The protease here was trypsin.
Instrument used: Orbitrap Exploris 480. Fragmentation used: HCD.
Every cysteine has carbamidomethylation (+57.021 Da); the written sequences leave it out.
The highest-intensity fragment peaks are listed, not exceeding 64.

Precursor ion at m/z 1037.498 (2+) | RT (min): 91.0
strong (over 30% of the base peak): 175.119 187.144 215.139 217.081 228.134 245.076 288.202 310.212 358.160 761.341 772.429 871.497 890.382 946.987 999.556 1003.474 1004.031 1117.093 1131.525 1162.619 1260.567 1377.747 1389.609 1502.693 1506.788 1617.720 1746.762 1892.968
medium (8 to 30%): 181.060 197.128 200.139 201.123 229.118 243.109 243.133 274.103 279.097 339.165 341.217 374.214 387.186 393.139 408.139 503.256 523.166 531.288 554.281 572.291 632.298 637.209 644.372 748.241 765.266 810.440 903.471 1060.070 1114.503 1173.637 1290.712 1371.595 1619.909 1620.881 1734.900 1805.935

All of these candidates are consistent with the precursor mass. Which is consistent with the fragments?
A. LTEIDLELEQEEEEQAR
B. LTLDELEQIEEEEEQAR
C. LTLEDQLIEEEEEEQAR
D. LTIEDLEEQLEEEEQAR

Choice D (LTIEDLEEQLEEEEQAR). Counting the matched b and y ions gives 12 for A, 12 for B, 11 for C and 15 for D.

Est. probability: 0.99
Peak assignments:
  175.119 y1
  187.144 a2
  197.128 b2-H2O
  215.139 b2
  310.212 b3-H2O
  358.160 int IED
  374.214 y3
  503.256 y4
  554.281 b5-H2O
  572.291 b5
  632.298 y5
  761.341 y6
  890.382 y7
  1003.474 y8
  1114.503 y9-NH3
  1131.525 y9
  1260.567 y10
  1371.595 y11-H2O
  1389.609 y11
  1502.693 y12
  1617.720 y13
  1746.762 y14